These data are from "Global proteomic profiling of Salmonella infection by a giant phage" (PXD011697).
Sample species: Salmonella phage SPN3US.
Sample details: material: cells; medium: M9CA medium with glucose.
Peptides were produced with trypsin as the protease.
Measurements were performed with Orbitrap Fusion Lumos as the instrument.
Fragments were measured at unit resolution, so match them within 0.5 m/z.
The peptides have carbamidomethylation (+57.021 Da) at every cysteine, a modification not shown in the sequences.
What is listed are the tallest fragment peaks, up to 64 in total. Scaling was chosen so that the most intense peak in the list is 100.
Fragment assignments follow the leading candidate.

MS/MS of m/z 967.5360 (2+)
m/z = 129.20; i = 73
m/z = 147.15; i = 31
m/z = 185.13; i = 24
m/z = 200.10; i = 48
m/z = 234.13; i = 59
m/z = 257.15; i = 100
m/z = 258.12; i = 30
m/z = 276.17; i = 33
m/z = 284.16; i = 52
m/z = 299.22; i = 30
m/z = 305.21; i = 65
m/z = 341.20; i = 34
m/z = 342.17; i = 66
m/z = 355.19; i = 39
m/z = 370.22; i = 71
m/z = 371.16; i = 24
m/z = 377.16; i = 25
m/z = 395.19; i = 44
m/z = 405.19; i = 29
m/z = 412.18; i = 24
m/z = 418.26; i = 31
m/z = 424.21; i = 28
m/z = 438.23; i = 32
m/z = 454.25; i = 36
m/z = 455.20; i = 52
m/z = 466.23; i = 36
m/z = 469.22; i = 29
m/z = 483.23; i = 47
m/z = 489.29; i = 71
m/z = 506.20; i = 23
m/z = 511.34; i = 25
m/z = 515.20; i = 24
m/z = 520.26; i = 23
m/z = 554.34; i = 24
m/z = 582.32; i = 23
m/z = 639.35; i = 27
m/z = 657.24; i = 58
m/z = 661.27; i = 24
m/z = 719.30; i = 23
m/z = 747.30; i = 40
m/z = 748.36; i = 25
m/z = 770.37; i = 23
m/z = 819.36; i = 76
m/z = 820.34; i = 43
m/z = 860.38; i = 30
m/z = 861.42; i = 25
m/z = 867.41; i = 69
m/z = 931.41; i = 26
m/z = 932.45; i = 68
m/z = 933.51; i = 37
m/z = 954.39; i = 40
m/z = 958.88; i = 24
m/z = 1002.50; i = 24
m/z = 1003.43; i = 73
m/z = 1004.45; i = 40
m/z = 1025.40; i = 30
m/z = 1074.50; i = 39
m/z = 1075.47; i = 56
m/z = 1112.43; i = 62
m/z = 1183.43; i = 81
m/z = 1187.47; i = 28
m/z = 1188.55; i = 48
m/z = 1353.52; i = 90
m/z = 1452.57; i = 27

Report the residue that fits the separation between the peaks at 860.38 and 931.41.
The gap amounts to 71.03; the matching residue is alanine (A) at residue mass 71.04.

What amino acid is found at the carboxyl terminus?
K = lysine.

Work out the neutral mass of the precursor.
M = (m/z − 1.00728) × 2 = 1933.057 Da.

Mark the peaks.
{"147.15": "y1", "234.13": "y2", "305.21": "y3", "418.26": "y4", "489.29": "y5", "661.27": "y7", "819.36": "y9", "932.45": "y10", "1003.43": "y11", "1074.50": "y12", "1187.47": "y13", "377.16": "b3", "747.30": "b6", "860.38": "b7", "931.41": "b8", "1002.50": "b9", "770.37": "y16-18(2+)", "719.30": "a6", "748.36": "b6+i", "820.34": "y9+i", "933.51": "y10+i", "1004.45": "y11+i"}

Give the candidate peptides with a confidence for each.
KTFQEILAALGTGDALASK, 0.98

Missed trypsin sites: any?
1, C-terminal to K1.

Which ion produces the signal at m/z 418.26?
m/z 418.26 is y4: the last 4 residues (LASK), charge 1+.

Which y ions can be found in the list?
y1, y2, y3, y4, y5, y7, y9, y10, y11, y12 and y13.

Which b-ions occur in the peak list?
b3, b6, b7, b8 and b9.